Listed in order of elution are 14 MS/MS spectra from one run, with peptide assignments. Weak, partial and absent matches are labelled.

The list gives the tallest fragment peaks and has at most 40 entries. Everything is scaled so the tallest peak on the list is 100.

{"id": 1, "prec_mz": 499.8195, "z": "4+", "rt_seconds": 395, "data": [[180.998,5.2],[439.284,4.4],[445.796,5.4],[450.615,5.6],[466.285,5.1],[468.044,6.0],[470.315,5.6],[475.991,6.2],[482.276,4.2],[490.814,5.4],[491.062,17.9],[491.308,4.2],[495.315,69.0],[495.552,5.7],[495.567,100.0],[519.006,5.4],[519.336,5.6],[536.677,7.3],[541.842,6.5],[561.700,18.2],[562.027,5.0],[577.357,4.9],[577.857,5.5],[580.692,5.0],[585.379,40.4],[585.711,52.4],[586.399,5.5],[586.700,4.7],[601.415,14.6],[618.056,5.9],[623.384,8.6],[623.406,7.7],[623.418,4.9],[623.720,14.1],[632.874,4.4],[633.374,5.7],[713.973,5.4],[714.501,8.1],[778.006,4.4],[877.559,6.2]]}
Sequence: ELAKEVRKEKALGIRKK 0.90
Ion assignments: y15⁴⁺ 439.284; y12³⁺ 475.991; parent-H2O⁴⁺ 495.315; parent-NH3⁴⁺ 495.552; parent-H2O⁴⁺ isotope 495.567; y13³⁺ 519.006; y13³⁺ isotope 519.336; y14³⁺ 561.700; y15³⁺ 585.379; y15³⁺ isotope 585.711; y5 601.415; b11-H2O²⁺ 632.874; b11-NH3²⁺ 633.374; y6 714.501; y13²⁺ 778.006; y15²⁺ 877.559

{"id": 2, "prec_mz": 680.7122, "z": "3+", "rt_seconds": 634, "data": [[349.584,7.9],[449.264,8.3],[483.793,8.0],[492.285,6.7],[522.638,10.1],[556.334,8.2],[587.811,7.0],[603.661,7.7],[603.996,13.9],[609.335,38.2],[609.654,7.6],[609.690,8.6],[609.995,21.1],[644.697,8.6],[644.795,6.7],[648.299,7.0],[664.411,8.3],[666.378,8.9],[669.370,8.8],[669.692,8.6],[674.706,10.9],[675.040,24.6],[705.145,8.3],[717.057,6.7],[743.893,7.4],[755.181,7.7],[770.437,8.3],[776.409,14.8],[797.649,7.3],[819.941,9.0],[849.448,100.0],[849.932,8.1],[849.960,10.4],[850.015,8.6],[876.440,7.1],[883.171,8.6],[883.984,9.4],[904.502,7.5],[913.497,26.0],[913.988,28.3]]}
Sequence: TIKPDVNKSKEYFSKQK 0.90
Ion assignments: b9²⁺ 492.285; b10²⁺ 556.334; y15³⁺ 609.335; parent-H2O³⁺ 674.706; parent-NH3³⁺ 675.040; y14²⁺ 849.448; y15-H2O²⁺ 904.502; y15²⁺ 913.497

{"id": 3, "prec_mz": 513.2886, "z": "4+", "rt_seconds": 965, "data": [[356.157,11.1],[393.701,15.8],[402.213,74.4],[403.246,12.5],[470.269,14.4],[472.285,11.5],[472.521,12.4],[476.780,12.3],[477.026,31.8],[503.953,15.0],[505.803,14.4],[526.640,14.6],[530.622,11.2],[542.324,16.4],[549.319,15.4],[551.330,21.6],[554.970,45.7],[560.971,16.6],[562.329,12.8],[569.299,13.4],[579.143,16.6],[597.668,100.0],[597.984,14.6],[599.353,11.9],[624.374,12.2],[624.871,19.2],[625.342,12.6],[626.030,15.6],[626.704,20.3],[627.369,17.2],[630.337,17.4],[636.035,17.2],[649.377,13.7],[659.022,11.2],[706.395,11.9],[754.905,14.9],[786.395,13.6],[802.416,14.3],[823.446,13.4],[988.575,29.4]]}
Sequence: RVFERDPPRLGQGPGKLQ 0.90
Ion assignments: b6-NH3²⁺ 393.701; b6²⁺ 402.213; b3 403.246; y5 542.324; b15³⁺ 554.970; b16³⁺ 597.668; y6 599.353; y12²⁺ 624.374; b10-NH3²⁺ 625.342; int(PPRLGQ) 649.377; b13²⁺ 754.905; b6-NH3 786.395; b15-NH3²⁺ 823.446

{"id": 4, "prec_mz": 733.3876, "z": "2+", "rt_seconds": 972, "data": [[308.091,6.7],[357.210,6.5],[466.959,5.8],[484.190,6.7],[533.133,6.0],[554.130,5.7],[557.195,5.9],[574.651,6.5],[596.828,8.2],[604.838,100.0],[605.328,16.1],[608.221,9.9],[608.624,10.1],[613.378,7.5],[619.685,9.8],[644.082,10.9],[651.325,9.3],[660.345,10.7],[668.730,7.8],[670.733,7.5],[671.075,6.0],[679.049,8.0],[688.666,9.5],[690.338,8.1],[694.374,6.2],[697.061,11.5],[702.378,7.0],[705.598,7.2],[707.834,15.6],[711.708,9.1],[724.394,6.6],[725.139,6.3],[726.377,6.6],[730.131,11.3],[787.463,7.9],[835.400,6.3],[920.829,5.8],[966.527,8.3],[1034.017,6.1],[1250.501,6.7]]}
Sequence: EQPQLQEKPQLQ 0.85
Ion assignments: y10²⁺ 604.838; y5 613.378; b11²⁺ 660.345; parent-H2O²⁺ 724.394; b7-H2O 835.400; y8-NH3 966.527

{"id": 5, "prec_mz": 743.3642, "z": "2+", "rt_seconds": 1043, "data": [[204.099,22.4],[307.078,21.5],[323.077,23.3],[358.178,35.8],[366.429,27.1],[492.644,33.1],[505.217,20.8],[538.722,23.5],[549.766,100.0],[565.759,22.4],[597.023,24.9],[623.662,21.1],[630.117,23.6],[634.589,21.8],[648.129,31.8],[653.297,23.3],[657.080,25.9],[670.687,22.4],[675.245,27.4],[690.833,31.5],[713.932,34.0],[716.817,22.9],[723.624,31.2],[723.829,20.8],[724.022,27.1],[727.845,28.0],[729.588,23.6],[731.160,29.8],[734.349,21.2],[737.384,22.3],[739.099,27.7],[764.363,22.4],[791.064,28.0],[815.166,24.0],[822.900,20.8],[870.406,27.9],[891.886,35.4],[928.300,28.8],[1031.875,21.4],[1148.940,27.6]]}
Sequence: [-17.0265]-QLYPSGQRSQPGQG 0.60
Ion assignments: y2 204.099; y4 358.178; y11²⁺ 549.766; parent-H2O²⁺ 734.349

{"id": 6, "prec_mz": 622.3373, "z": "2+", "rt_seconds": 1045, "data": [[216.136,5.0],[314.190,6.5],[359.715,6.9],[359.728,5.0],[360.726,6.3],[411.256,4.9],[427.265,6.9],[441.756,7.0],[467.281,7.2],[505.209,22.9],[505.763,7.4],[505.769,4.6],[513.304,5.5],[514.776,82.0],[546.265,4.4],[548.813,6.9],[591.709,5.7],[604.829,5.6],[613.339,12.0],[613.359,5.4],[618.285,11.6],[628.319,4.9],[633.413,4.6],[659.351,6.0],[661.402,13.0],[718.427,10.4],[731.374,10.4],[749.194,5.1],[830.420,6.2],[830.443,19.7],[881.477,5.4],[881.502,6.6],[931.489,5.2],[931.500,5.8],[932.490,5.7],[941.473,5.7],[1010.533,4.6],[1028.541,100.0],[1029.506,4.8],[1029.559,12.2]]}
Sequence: SKPTVILHGYE 0.90
Ion assignments: b2 216.136; b9²⁺ 467.281; y4 505.209; y9-H2O²⁺ 505.769; b5 513.304; y9²⁺ 514.776; b10²⁺ 548.813; parent-H2O²⁺ 613.339; y5 618.285; int(PTVILH) 661.402; y6 731.374; y7 830.443; y8 931.489; y8 isotope 932.490; y9-H2O 1010.533; y9 1028.541

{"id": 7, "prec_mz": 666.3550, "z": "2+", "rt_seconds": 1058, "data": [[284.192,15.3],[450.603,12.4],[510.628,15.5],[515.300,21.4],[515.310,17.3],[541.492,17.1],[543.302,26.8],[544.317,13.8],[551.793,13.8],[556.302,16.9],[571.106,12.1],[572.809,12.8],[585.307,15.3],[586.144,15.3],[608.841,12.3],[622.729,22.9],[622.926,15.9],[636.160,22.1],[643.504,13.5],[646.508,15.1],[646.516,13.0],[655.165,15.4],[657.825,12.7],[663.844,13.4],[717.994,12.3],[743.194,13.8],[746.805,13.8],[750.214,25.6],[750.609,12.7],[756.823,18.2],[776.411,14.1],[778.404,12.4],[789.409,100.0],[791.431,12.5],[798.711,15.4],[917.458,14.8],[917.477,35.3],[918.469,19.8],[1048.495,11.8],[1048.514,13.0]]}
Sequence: AVIMGAPGSGKGTVS 0.60
Ion assignments: b3 284.192; a6 515.300; b6 543.302; y9 789.409; y11 917.477; y12 1048.514

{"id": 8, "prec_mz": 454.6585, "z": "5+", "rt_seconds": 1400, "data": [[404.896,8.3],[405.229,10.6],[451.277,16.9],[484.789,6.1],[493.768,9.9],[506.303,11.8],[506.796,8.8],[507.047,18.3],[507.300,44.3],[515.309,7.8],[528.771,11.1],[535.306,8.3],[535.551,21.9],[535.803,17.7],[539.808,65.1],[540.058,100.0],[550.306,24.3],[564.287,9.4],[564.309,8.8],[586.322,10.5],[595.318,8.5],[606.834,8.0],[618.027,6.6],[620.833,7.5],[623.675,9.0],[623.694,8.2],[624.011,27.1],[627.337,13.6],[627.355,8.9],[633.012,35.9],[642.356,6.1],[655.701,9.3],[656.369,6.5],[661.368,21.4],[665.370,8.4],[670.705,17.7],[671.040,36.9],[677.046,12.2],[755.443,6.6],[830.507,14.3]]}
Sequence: [+42.0106]-AMNGRARKEAIQATARELLK 0.90
Ion assignments: y8²⁺ 451.277; y9-H2O²⁺ 506.303; y9-NH3²⁺ 506.796; y9²⁺ 515.309; b9²⁺ 528.771; b10²⁺ 564.287; b11²⁺ 620.833; b18³⁺ 670.705; b18³⁺ isotope 671.040; y7 830.507

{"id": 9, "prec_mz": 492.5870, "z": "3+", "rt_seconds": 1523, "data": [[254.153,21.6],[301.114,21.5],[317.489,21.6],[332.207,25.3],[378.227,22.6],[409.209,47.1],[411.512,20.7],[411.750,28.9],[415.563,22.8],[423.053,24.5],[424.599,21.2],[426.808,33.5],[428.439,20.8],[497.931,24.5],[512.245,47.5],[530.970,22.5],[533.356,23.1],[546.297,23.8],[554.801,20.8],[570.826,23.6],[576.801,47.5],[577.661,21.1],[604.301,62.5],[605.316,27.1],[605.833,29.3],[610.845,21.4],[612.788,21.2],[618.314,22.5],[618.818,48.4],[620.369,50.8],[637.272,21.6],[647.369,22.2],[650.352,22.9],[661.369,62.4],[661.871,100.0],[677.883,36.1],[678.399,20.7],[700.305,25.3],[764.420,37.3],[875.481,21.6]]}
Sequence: LVHWNPKYNTFG 0.90
Ion assignments: b3-H2O 332.207; b9²⁺ 576.801; b10-H2O²⁺ 618.314; b10-NH3²⁺ 618.818; b5 650.352; b7 875.481

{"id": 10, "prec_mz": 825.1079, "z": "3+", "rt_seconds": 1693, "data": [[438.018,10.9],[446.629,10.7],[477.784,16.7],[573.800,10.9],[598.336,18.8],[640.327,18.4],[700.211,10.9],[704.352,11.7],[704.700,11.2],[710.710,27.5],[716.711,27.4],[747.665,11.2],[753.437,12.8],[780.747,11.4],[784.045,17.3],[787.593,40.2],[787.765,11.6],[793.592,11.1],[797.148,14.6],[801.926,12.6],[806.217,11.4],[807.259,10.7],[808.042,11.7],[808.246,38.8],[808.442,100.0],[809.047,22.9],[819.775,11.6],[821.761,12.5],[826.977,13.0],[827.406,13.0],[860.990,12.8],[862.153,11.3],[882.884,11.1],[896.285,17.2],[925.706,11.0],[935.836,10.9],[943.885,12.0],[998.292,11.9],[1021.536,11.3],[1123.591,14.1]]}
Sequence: NLSNTSHAPKLDPGSPELQQVLK 0.60
Ion assignments: y8²⁺ 477.784; b11-NH3²⁺ 573.800; y11²⁺ 598.336; y21²⁺ 1123.591

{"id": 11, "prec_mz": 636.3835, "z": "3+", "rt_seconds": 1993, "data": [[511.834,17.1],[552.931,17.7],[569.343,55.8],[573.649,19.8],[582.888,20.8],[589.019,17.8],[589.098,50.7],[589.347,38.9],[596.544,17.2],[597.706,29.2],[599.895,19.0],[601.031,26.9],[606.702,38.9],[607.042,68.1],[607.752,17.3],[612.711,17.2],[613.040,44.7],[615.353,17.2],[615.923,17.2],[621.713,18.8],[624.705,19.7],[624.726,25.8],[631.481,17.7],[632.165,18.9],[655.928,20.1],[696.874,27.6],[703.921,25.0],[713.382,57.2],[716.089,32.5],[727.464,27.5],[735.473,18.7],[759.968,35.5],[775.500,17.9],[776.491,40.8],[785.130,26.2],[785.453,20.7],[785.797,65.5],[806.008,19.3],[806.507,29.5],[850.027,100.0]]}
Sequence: AHFVLSKRGPLAKIWLA 0.60
Ion assignments: b14²⁺ 759.968; y14²⁺ 776.491; y15²⁺ 850.027

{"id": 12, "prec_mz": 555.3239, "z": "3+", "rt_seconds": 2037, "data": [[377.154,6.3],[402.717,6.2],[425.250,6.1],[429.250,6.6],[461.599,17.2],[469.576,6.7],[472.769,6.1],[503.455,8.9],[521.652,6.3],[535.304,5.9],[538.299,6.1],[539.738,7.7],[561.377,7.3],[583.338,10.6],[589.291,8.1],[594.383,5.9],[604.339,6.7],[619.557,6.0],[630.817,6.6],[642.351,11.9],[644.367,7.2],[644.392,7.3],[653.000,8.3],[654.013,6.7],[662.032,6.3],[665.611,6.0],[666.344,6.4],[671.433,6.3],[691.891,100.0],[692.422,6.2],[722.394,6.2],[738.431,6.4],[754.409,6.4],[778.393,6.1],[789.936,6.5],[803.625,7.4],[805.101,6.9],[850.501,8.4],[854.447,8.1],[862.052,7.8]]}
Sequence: APLPPLPEYGGKVRLG 0.90
Ion assignments: y8²⁺ 425.250; y13³⁺ 461.599; y10²⁺ 538.299; y13²⁺ 691.891; b14²⁺ 738.431

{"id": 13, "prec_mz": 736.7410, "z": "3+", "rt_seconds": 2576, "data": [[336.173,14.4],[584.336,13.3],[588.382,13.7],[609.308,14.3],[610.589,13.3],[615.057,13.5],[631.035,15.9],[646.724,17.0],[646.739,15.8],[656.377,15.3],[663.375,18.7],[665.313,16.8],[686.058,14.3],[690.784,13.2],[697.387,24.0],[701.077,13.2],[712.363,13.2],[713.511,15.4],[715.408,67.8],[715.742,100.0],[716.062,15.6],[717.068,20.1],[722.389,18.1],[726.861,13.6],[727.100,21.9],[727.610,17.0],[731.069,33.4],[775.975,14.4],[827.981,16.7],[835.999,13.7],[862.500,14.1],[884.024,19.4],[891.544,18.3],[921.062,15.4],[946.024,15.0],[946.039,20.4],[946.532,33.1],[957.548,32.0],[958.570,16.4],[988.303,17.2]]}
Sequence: FM[+15.9949]FLEQLRKHFGIKVPTT 0.60
Ion assignments: parent-CH4SO³⁺ 715.408; parent-CH4SO³⁺ isotope 715.742; parent-NH3³⁺ 731.069; y8 862.500; y15²⁺ 884.024; b15²⁺ 946.024; b15²⁺ isotope 946.532; y16²⁺ 957.548

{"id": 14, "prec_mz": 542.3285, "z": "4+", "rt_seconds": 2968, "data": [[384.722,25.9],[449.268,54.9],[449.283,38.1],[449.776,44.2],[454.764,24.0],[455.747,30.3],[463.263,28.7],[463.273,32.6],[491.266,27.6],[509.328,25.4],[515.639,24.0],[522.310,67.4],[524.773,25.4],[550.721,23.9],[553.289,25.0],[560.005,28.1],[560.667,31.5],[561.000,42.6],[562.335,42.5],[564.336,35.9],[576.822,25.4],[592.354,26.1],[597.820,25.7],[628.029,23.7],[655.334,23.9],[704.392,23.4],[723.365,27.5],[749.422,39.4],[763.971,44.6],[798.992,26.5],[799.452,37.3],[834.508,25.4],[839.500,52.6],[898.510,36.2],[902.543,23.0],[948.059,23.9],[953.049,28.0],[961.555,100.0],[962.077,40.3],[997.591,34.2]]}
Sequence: KPNMKNIVVVEGVRIPFLL 0.90
Ion assignments: y8-NH3²⁺ 449.283; b8-NH3²⁺ 454.764; b8²⁺ 463.273; y9²⁺ 522.310; b15³⁺ 560.005; b10²⁺ 562.335; b16³⁺ 592.354; b15²⁺ 839.500; b17-NH3²⁺ 953.049; b17²⁺ 961.555; y17-H2O²⁺ 962.077

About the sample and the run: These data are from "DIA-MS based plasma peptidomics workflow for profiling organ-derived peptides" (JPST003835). Origin (species): Mus musculus. There was no protease digestion in this experiment. Measured on timsTOF HT.